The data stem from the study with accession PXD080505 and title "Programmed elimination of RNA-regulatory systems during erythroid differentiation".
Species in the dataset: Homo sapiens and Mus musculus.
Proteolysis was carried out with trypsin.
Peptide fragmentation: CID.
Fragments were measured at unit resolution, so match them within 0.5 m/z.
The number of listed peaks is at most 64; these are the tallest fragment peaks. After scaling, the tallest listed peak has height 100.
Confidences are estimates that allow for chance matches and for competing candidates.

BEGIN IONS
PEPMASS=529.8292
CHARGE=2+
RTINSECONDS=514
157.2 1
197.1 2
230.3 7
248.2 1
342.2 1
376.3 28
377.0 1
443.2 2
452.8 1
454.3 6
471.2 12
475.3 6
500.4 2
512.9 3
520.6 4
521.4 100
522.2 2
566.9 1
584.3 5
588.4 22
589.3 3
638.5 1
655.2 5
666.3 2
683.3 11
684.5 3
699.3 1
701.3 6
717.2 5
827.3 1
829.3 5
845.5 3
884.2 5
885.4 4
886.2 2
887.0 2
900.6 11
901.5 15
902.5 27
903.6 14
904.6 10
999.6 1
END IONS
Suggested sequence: RGQELVK[+229.1629] (0.99)
Mods: a TMT 6/10/11-plex tag on K7
Backbone bonds with an ion: 5 of 6
Protein: Spectrin beta chain, erythrocytic (Sptb, P15508)
Position in protein: 1532-1538
Organism: Mus musculus
Neutral mass: 1057.644 Da
Annotated peaks:
376.3,y1
475.3,y2
588.4,y3
845.5,y5
902.5,y6
471.2,b4
584.3,b5
683.3,b6
197.1,b2-NH3
454.3,b4-NH3
589.3,y3 M+1
684.5,b6 M+1
903.6,y6 M+1